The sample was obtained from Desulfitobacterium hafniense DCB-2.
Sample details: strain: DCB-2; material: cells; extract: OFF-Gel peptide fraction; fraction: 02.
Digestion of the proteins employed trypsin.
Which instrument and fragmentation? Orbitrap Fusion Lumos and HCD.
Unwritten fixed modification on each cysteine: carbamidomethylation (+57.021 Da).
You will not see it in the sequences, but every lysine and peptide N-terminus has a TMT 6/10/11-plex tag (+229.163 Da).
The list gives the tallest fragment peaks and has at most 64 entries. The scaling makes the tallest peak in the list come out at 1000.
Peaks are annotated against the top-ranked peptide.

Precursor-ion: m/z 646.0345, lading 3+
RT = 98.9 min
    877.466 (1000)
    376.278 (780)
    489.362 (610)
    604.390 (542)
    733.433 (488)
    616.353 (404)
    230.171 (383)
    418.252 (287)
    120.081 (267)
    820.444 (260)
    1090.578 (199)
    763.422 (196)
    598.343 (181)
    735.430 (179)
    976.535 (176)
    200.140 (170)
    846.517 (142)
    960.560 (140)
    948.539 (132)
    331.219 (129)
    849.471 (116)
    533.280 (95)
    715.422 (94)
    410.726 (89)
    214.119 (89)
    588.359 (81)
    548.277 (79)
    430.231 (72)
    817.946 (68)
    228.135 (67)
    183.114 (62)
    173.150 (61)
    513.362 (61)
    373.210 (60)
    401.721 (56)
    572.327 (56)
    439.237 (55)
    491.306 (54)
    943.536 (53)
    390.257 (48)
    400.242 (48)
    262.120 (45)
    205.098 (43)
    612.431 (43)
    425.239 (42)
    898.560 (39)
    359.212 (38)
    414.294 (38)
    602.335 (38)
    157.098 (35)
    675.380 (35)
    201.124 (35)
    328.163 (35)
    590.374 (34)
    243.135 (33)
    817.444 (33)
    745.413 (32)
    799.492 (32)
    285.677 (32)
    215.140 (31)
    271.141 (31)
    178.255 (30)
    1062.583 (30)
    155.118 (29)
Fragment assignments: 376.278 y1 | 489.362 y2 | 604.390 y3 | 733.433 y4 | 846.517 y5 | 960.560 y6 | 331.219 b1 | 418.252 b2 | 616.353 b4 | 763.422 b5 | 820.444 b6 | 877.466 b7 | 976.535 b8 | 1090.578 b9 | 715.422 y4-H2O | 943.536 y6-NH3 | 400.242 b2-H2O | 598.343 b4-H2O | 745.413 b5-H2O | 390.257 a2 | 588.359 a4 | 735.430 a5 | 849.471 a7 | 948.539 a8 | 1062.583 a9 | 157.098 int GV | 200.140 int NL-CO | 205.098 int FG | 214.119 int VN | 215.140 int LE-CO | 228.135 int NL | 243.135 int LE | 262.120 int FGG | 271.141 int GVN | 328.163 int GGVN | 120.081 imm(F) | 230.171 whole tag
Suggested sequence: TSPTFGGVNLEDIK, probability 0.99
Formula: C81[13C]8H144N18[15N]2O27; Intensity explained: 85%; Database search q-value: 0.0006; Protein: Malate dehydrogenase (Oxaloacetate-decarboxylating) (NADP(+)) (Dhaf_3085, B8G047); Taxon: Desulfitobacterium hafniense; Neutral mass: 1935.082 Da; Termini: one end was not made by the enzyme; Residues the ladder does not order: P3-T4